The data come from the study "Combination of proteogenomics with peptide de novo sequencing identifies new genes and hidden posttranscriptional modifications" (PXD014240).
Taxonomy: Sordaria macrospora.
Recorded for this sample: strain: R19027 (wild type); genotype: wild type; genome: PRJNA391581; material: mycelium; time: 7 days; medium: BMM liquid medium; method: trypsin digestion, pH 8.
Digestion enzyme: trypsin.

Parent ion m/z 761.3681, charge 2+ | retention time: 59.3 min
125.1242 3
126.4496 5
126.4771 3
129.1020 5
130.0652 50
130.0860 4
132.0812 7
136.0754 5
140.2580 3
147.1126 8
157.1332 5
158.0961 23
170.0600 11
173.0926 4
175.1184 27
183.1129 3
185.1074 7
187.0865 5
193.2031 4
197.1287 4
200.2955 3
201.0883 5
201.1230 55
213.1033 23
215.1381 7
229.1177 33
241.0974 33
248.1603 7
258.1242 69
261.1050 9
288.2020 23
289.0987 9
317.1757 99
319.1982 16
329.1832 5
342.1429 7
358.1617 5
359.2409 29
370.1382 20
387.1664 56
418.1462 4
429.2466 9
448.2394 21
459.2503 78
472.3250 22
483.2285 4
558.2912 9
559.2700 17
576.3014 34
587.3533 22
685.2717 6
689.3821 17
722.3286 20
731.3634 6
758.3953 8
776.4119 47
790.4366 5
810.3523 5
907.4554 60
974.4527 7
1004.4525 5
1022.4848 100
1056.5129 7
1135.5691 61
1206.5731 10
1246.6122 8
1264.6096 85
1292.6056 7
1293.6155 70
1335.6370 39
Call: WAELDMSIQEATK [high, 99%]
PTMs: none | Calculated monoisotopic mass: 1520.7181 Da | Matched intensity: 52% | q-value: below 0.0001 | Organism: Sordaria macrospora | Observed mass: 1520.722 Da | Order not fixed by the main ion series: none
Peak labels: 1022.4848 -> y_9, 1264.6096 -> y_11, 258.1242 -> b_2, 1135.5691 -> y_10, 907.4554 -> y_8, 387.1664 -> b_3, 201.1230 -> int SI, 776.4119 -> y_7, 1335.6370 -> y_12, 576.3014 -> y_5, 229.1177 -> int LD, 448.2394 -> y_4, 559.2700 -> y_5-NH3, 689.3821 -> y_6, 319.1982 -> y_3, 558.2912 -> y_5-H2O, 1246.6122 -> y_11-H2O, 147.1126 -> y_1, 248.1603 -> y_2, 129.1020 -> y_1-H2O, 201.0883 -> int AE, 329.1832 -> int SIQ, 358.1617 -> int ELD, 130.0860 -> y_1-NH3, 173.0926 -> int AT, 183.1129 -> int SI-H2O